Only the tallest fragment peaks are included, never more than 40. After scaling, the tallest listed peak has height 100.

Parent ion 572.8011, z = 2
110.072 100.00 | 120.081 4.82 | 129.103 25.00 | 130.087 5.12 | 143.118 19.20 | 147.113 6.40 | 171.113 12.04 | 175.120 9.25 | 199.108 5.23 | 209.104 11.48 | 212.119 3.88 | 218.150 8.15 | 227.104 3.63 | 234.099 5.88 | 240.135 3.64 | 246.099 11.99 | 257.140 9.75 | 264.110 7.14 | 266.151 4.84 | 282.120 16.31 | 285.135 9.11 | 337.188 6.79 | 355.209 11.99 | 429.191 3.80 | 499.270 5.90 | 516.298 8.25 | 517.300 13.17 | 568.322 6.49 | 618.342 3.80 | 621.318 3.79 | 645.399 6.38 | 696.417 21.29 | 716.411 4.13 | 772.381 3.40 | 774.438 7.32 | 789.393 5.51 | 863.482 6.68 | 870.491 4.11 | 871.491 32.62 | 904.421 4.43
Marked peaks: {"imm H": 110.072, "imm F": 120.081, "y1-H2O": 129.103, "y1-NH3": 130.087, "y1": 147.113, "internal-HA": 209.104, "y2": 218.150, "internal-HF-CO": 257.140, "b3-H2O": 264.110, "b3": 282.120, "internal-HF": 285.135, "y3": 355.209, "b4": 429.191, "internal-FTLH": 499.270, "y6": 716.411, "b7-H2O": 772.381, "y7": 863.482}
Candidates, best first:
1. GSHFFTLHAK (confidence 99%)
Modified residues: none
Elemental formula: C54H77N15O13
Theoretical neutral mass: 1143.5825 Da
Precursor error: +4.5 ppm
Cleavages seen: 5 of 9
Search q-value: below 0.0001
Precursor neutral mass: 1143.588 Da

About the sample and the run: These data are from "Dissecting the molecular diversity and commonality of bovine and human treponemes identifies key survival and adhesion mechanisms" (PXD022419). Sample details: material: cell pellet. The sample was digested using trypsin. Source instrument: Q Exactive.